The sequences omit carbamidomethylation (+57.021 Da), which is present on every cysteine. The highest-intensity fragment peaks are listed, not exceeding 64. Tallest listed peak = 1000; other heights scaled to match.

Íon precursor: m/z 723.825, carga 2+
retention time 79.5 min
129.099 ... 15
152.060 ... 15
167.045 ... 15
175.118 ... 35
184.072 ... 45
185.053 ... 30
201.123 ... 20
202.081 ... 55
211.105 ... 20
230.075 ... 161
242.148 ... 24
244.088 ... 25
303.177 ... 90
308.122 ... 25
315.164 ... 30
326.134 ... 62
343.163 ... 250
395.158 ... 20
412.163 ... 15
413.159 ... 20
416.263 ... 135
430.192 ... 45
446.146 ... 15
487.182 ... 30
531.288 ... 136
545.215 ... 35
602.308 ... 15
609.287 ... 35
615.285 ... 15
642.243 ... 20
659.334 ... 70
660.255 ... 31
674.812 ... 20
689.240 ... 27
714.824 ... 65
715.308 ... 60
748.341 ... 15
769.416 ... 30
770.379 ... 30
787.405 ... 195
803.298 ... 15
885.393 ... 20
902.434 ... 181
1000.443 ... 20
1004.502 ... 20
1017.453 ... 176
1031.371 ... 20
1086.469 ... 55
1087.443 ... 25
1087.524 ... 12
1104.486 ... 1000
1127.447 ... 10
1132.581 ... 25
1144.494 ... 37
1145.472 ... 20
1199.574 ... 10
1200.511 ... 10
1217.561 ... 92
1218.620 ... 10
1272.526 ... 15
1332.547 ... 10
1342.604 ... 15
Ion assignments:
1104.486,y9
343.163,b3
787.405,y6
902.434,y7
1017.453,y8
230.075,b2
531.288,y4
416.263,y3
1217.561,y10
303.177,y2
659.334,y5
714.824,precursor-H2O²⁺
326.134,b3-NH3
715.308,precursor-NH3²⁺
202.081,a2
1086.469,y9-H2O
430.192,b4
1144.494,b10
175.118,y1
545.215,b5
609.287,y10²⁺
660.255,b6
770.379,y6-NH3
315.164,a3
242.148,int IQ
413.159,b4-NH3
1000.443,y8-NH3
201.123,int IS
642.243,b6-H2O
885.393,y7-NH3
1031.371,b9
1272.526,b11
1199.574,y10-H2O
1127.447,b10-NH3
Assignment: NDISDDQQDIQR
Match probability: 99%
PTMs: none | Share of listed intensity explained: 85% | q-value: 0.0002 | Neutral mass: 1445.635 Da

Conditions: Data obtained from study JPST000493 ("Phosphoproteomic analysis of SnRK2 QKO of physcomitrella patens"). Proteins were subjected to digestion with trypsin. Instrument used: TripleTOF 5600.